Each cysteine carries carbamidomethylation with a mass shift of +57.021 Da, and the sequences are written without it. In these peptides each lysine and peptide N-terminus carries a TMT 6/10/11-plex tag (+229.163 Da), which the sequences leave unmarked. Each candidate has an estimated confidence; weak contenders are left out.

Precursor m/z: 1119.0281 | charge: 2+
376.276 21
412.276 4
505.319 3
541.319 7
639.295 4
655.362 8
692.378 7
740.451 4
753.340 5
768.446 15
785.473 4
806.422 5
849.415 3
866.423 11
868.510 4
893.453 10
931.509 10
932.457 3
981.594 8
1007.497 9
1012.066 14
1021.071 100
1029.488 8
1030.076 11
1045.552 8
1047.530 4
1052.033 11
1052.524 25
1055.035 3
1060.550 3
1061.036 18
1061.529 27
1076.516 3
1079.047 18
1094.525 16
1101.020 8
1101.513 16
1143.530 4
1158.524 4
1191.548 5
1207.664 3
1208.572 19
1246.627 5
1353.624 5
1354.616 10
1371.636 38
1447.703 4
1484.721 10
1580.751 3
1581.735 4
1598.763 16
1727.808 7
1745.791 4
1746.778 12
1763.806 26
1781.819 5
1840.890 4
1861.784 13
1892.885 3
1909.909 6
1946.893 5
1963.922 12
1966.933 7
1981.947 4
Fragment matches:
mz,ion
376.276,y1 +K
692.378,y4 +SND
806.422,y5 +N
893.453,y6 +S
1007.497,y7 +N
1094.525,y8 +S
1208.572,y9 +N
1371.636,y10 +Y
1484.721,y11 +I
1598.763,y12 +N
1727.808,y13 +E
1840.890,y14 +I
639.295,b3 +S[+79.9663]IE
753.340,b4 +N
866.423,b5 +I
1029.488,b6 +Y
1143.530,b7 +N
1861.784,b14
1076.516,y8-H2O
1191.548,y9-NH3
1353.624,y10-H2O
1354.616,y10-NH3
1580.751,y12-H2O
1581.735,y12-NH3
412.276,b2-H3PO4
541.319,b3-H3PO4
655.362,b4-H3PO4
768.446,b5-H3PO4
931.509,b6-H3PO4
1045.552,b7-H3PO4
1246.627,b9-H3PO4
1447.703,b11-H3PO4
1763.806,b14-H3PO4
Rank 1: S[+79.9663]IENIYNSNSNSNDK
Conf.: 99%
Molecular formula: C84[13C]8H148N23[15N]2O37P
Calculated monoisotopic mass: 2236.0415 Da
Mass error: +0.1 ppm
Cleavages seen: 12 of 14
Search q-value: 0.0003
Taxon: Plasmodium falciparum
Order not fixed by the main ion series: S12-D14

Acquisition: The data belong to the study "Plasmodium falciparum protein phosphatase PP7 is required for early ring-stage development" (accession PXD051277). Organism of origin: Plasmodium falciparum 3D7. The study examines the role of the calcium-dependent phosphatase PP7 in asexual blood-stage Plasmodium falciparum using a rapamycin-inducible DiCre gene disruption line. Schizonts from vehicle (DMSO) and rapamycin-treated PP7-HA:loxP parasites (five replicates each) were pooled into one TMT10plex set for phosphoproteomics, so each run mixes both conditions. Sample conditions: strain: 3D7 DiCre PP7-HA:loxP; material: schizonts (saponin-lysed parasite pellet); medium: RPMI 1640 with Albumax II in human erythrocytes; extract: SMOAC phosphopeptide enrichment, basic reversed-phase fractionation; tmt channels: vehicle (DMSO) vs rapamycin-induced PP7 disruption, 5 each; fraction: fraction 4. The enzyme used for digestion was trypsin. Instrument: Orbitrap Eclipse, CID.